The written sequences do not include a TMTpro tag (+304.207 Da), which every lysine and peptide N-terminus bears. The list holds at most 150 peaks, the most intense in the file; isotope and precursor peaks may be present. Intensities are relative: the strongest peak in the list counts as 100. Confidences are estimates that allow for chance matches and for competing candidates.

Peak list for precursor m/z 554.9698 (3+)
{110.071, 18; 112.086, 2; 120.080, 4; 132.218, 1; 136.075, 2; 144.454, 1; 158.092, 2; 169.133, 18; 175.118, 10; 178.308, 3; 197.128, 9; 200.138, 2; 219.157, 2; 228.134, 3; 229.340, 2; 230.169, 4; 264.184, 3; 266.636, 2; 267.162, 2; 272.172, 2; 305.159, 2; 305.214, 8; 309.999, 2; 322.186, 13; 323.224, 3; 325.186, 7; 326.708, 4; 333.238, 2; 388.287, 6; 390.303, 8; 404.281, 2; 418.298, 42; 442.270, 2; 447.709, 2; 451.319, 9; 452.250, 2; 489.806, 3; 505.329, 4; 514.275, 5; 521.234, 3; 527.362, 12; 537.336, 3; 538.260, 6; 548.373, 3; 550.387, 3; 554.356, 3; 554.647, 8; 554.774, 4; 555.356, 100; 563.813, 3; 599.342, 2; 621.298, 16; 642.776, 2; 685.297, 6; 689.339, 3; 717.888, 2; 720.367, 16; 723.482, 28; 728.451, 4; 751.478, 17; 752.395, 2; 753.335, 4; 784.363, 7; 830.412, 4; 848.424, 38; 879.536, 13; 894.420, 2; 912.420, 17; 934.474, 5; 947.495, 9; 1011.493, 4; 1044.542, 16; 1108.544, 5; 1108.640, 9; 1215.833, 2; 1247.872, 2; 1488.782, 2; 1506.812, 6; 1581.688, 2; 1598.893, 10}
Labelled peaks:
m/z 175.118: y1
m/z 322.186: y2
m/z 538.260: y4
m/z 685.297: y5
m/z 784.363: y6
m/z 912.420: y7
m/z 1011.493: y8
m/z 1108.544: y9
m/z 418.298: b1
m/z 326.708: b3(2+)
m/z 751.478: b4
m/z 879.536: b5
m/z 489.806: b6(2+)
m/z 1488.782: b10
m/z 158.092: y1-NH3
m/z 305.159: y2-NH3
m/z 521.234: y4-NH3
m/z 621.298: y5-CH4SO
m/z 720.367: y6-CH4SO
m/z 848.424: y7-CH4SO
m/z 894.420: y7-H2O
m/z 447.709: y7-H2O(2+)
m/z 947.495: y8-CH4SO
m/z 1044.542: y9-CH4SO
m/z 390.303: a1
m/z 527.362: a2
m/z 723.482: a4
m/z 169.133: internal PV-CO
m/z 197.128: internal PV
m/z 200.138: internal VQ-CO
m/z 228.134: internal VQ
m/z 325.186: internal PVQ
m/z 110.071: immonium H
m/z 112.086: immonium R-NH3
m/z 120.080: immonium F
m/z 305.214: cleaved tag
Candidates, best first:
1. IHPVQVM[Oxidation]SEFR | confident
PTMs: oxidation on M7 | Mass error: -0.5 ppm | Matched intensity: 61% | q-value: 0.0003 | Organism: Mus musculus | Neutral mass: 1661.888 Da

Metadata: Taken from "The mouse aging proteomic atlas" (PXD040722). Sample species: Mus musculus. Recorded for this sample: strain: C57BL/6J; genotype: wild type; mixed in run: ages 6, 15, 24 and 30 months. Digestion protease: trypsin. Instrument | Orbitrap Fusion Lumos.